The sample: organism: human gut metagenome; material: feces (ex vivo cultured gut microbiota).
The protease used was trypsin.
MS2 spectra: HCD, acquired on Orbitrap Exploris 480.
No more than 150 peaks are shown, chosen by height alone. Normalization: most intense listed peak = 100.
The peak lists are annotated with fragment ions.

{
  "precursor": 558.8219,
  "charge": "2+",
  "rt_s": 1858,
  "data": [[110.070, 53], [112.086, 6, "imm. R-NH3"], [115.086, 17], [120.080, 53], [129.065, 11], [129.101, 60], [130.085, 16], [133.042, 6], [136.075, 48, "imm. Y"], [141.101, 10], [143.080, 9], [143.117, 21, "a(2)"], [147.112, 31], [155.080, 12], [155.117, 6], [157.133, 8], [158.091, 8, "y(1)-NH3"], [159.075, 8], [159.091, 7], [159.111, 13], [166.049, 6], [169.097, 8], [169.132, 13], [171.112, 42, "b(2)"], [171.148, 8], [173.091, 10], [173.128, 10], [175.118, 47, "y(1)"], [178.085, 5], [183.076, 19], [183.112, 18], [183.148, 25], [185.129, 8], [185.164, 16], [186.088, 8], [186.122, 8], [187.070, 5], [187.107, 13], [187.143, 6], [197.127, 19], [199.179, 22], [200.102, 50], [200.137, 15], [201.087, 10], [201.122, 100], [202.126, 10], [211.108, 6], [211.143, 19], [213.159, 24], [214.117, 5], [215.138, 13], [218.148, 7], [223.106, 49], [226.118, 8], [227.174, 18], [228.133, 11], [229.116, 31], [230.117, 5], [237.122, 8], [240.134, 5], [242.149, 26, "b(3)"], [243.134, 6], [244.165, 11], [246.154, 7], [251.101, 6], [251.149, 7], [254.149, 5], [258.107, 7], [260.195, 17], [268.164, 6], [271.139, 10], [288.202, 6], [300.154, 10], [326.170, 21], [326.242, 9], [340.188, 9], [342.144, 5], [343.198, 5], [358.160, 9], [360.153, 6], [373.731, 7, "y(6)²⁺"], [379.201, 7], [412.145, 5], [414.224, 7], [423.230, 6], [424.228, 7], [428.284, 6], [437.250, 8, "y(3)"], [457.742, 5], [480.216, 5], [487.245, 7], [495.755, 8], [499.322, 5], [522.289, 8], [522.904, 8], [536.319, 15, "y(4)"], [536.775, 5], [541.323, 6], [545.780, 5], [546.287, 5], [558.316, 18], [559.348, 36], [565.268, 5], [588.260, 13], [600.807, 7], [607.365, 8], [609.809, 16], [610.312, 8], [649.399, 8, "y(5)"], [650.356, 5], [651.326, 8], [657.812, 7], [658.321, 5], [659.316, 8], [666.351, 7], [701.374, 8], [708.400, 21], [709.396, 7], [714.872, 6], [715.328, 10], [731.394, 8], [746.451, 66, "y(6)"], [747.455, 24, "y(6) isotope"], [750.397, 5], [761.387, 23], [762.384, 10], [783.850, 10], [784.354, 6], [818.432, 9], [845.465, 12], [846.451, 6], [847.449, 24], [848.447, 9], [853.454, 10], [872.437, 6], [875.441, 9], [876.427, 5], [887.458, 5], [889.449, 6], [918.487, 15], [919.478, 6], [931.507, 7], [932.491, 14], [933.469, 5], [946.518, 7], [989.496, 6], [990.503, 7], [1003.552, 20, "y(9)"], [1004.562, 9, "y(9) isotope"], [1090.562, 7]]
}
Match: LGAEPLVVYR (almost certain, 99%)
Mods: none; Precursor mass error: -4.2 ppm; Matched intensity: 18%; Bonds covered: 8 of 9; Observed mass: 1115.629 Da